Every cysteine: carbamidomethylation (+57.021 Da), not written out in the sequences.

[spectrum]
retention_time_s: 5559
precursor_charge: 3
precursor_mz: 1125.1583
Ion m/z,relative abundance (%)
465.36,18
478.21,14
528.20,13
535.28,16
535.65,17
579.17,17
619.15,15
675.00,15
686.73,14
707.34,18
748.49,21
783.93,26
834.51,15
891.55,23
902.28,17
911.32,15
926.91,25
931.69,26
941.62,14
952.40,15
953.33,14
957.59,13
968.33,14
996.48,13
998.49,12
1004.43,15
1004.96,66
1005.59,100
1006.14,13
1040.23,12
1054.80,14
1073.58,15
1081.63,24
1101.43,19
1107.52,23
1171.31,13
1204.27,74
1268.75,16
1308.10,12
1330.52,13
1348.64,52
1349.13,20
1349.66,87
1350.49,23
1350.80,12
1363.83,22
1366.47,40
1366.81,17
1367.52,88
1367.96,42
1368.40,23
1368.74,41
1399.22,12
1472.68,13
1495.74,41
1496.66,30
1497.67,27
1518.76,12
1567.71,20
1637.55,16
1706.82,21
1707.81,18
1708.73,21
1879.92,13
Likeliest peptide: CTGLFQTCPSDVPSGVTAM(ox)PQCALQDASSGSK
Chance of being right: 0.90
Error: -5.9 ppm | Bonds covered: 9 of 31 | Precursor neutral mass: 3372.453 Da | Order not fixed by the main ion series: C1-F5, T7-C8, P9-V12, P13-V16, P20-A27, S28-K32
Marked peaks: 1349.66 b12-NH3, 1348.64 y13, 1495.74 y14, 1366.47 b12, 1496.66 y14 13C, 783.93 y15^2+, 1350.49 b12-NH3 13C, 1706.82 b16, 748.49 y14^2+, 465.36 y5, 1707.81 b16 13C, 707.34 b6, 579.17 b5, 1004.43 y20^2+ or b19-H2O^2+, 675.00 y13^2+, 834.51 y16^2+, 968.33 b8

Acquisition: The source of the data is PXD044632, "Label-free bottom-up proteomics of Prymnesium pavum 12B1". Taxonomy: Prymnesium parvum. Digestion of the proteins employed trypsin. Data were collected with CID fragmentation on Orbitrap Fusion. Fragment tolerance: 0.5 m/z.